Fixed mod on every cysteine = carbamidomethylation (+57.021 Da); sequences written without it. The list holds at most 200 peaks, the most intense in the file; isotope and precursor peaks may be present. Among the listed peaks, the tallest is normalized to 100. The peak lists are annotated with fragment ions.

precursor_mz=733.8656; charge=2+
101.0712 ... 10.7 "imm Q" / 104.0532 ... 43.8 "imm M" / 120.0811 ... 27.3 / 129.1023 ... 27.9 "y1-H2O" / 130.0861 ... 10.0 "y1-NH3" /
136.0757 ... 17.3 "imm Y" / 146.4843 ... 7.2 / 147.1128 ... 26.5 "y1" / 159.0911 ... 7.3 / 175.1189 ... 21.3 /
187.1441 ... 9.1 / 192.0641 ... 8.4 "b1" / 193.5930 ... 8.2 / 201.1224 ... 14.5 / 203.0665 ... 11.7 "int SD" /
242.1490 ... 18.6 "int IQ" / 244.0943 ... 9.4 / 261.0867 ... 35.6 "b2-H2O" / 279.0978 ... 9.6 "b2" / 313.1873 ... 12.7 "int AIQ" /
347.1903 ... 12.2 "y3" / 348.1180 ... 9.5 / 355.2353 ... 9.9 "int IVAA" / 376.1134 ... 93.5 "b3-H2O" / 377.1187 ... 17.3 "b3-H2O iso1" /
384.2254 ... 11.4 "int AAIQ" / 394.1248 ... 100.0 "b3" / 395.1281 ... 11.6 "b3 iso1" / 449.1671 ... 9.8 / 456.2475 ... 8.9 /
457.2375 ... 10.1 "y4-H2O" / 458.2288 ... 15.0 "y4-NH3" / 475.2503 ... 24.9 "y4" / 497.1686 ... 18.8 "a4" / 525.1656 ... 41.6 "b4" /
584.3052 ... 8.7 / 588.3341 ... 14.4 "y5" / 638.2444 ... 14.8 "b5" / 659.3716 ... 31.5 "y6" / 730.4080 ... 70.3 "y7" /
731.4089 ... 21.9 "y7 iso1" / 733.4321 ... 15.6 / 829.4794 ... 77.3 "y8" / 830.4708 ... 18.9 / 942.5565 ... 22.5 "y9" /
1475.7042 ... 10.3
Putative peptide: (+27.99)-YSDMIVAAIQAEK - good
Elemental formula: C64H103N15O22S
Calculated mass: 1465.7123 Da
Precursor error: +3.0 ppm
Explained intensity: 82%
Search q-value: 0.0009
From protein: Histone H1.0 (H1-0, P07305)
Protein's organism: Homo sapiens
Observed mass: 1465.717 Da

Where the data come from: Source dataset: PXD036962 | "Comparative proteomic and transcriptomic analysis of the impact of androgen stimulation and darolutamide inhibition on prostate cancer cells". Sample species: Homo sapiens. Sample conditions: strain: VCaP; material: prostate cancer cell line. Peptides were generated by digestion with trypsin. The mass spectrometer used was Q Exactive Plus, with HCD as the fragmentation method.